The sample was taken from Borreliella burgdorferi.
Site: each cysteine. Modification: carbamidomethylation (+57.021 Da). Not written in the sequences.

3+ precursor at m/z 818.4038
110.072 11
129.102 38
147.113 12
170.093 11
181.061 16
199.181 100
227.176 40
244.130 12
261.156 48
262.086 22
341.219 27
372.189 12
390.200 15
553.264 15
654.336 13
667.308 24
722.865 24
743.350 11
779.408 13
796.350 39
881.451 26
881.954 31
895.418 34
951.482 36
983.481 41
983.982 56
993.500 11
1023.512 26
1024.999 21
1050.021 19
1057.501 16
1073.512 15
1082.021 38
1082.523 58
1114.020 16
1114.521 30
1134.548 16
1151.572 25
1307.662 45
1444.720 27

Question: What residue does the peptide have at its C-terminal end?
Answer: That is lysine (K).

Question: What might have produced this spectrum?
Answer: {"LLNM(+15.99)GM(+15.99)GFLHGVQKVENYENK": "high, 99%"}

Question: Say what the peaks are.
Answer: y1 147.113 | y2 261.156 | y3 390.200 | y4 553.264 | y5 667.308 | y6 796.350 | y7 895.418 | y8 1023.512 | y9 1151.572 | y11 1307.662 | y11 2+ 654.336 | y12 1444.720 | y12 2+ 722.865 | y13 2+ 779.408 | y15 2+ 881.451 | y17 2+ 983.481 | y19 2+ 1114.020 | b2 227.176 | b3 341.219 | y1-H2O 129.102 | y2-NH3 244.130 | y3-H2O 372.189 | y9-NH3 1134.548 | y17-CH4SO 2+ 951.482 | y19-CH4SO 2+ 1082.021 | a2 199.181 | int. NM(+15.99) 262.086 | imm. H 110.072 | y15 2+ M+1 881.954 | y17 2+ M+1 983.982 | y19-CH4SO 2+ M+1 1082.523 | y19 2+ M+1 1114.521

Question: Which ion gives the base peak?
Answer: m/z 199.181 is identified as a2, representing the first 2 residues (LL), charge 1+, minus CO.

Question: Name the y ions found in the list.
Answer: y1, y2, y3, y4, y5, y6, y7, y8, y9, y11, y12, y13, y15, y17 and y19.